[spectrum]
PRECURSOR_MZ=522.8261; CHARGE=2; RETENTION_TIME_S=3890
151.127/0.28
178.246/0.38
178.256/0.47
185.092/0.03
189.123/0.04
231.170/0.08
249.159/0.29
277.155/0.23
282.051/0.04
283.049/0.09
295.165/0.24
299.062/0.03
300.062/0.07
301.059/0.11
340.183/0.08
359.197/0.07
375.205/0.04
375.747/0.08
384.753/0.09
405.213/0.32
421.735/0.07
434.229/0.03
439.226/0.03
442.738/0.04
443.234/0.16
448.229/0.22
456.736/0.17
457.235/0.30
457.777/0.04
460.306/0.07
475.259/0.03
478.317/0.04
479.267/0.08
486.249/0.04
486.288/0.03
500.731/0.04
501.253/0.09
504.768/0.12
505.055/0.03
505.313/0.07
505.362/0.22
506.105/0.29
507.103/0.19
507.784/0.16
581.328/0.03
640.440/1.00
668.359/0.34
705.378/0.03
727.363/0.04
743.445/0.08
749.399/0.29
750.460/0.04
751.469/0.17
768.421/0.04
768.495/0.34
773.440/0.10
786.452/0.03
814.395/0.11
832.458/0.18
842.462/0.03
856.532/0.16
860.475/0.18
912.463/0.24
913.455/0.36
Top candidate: YLQPKLLGI [very high, 99%]
Formula: C51H85N11O12; Monoisotopic mass: 1043.6379 Da; Error: -0.3 ppm; Explained intensity: 29%; From protein: Serine/threonine-protein kinase ATR (ATR, Q13535); Residues: 1122-1130; Residues whose order the peaks leave open: Y1-L2, P4-L6, G8-I9
Annotation: 189.123 is y2; 640.440 is y6; 768.495 is y7; 384.753 is y7^2+; 277.155 is b2; 405.213 is b3; 743.445 is b6; 856.532 is b7; 751.469 is y7-NH3; 249.159 is a2

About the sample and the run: Sample source (organism): Homo sapiens. Protease digestion: not performed. Fragmented by CID.